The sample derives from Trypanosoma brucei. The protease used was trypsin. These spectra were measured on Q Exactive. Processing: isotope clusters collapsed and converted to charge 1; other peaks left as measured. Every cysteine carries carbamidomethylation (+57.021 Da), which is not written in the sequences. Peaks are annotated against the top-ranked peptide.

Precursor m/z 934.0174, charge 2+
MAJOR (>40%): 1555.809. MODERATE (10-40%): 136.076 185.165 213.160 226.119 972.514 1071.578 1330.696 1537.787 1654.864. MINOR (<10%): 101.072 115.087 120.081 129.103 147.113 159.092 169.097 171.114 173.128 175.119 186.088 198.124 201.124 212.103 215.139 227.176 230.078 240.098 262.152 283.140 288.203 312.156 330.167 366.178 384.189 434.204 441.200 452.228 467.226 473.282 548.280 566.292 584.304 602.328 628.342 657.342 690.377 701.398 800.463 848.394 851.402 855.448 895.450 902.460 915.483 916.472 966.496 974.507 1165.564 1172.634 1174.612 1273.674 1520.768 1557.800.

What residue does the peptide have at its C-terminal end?
R = arginine.

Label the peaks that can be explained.
y1 +R	175.119
y4 +QAV	473.282
y5 +E	602.328
y6 +V	701.398
y7 +V	800.463
y8 +D	915.483
y9 +G	972.514
y10 +V	1071.578
y11 +T	1172.634
y12 +T	1273.674
y13 +G	1330.696
y15 +PQ	1555.809
y16 +V	1654.864
b2 +LV	213.160
y12-H2O 2+	628.342
y13-NH3 2+	657.342
y15-H2O	1537.787
a2	185.165
int(AV)	171.114
int(TV-CO)	173.128
int(QG)	186.088
int(PQ-CO)	198.124
int(TV)	201.124
int(PQ)	226.119
int(PQG)	283.140
int(PQGT)	384.189
int(PQGTTV)	584.304
imm Q	101.072

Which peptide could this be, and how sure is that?
LVVPQGTTVGDVVEQAVR, probability 99%

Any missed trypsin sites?
Zero missed sites.

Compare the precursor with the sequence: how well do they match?
Error in ppm: -0.4 (calculated m/z 934.0178).

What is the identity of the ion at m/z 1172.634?
m/z 1172.634 is assigned as y11, that is, the last 11 residues (TVGDVVEQAVR), charge 1+.